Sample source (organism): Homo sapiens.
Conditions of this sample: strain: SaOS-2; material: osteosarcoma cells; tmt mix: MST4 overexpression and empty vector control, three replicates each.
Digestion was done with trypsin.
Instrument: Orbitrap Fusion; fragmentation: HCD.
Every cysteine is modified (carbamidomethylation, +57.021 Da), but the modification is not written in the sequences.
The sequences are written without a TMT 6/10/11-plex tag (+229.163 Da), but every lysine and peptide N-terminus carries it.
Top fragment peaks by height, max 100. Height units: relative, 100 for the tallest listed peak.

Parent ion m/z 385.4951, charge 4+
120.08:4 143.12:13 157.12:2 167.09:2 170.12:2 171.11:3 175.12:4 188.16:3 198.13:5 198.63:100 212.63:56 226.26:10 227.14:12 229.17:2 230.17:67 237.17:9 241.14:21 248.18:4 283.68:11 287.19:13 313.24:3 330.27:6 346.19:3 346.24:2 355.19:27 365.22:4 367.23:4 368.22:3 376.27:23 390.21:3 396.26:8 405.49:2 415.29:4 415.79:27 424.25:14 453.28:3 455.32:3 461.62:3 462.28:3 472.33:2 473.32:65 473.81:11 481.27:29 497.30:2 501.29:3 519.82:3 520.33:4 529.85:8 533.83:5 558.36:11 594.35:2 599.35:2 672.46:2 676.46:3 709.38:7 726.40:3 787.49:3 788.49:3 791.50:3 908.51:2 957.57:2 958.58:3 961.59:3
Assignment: GHGLDKPK - very high, 99%
Theoretical neutral mass: 1537.9549 Da | Mass error: -2.3 ppm | Share of listed intensity explained: 62% | Bond coverage: 7 of 7 | Protein: FK506-binding protein-like (FKBPL, Q9UIM3) | Position in protein: 112-119 | Protein's organism: Homo sapiens
Labelled peaks: 143.12 = internal-GL-28 | 171.11 = internal-GL | 212.63 = b(2)^2 | 230.17 = tag ion | 237.17 = y(2)^2 | 241.14 = b(3)^2 | 287.19 = b(1) | 346.19 = b(5)-18^2 | 355.19 = b(5)^2 | 376.27 = y(1) | 396.26 = a(2) | 415.79 = y(3)^2 | 424.25 = b(2) | 453.28 = a(3) | 455.32 = y(2)-18 | 473.32 = y(2) | 481.27 = b(3) | 529.85 = y(5)^2 | 533.83 = b(6)^2 | 558.36 = y(6)^2 | 594.35 = b(4) | 709.38 = b(5)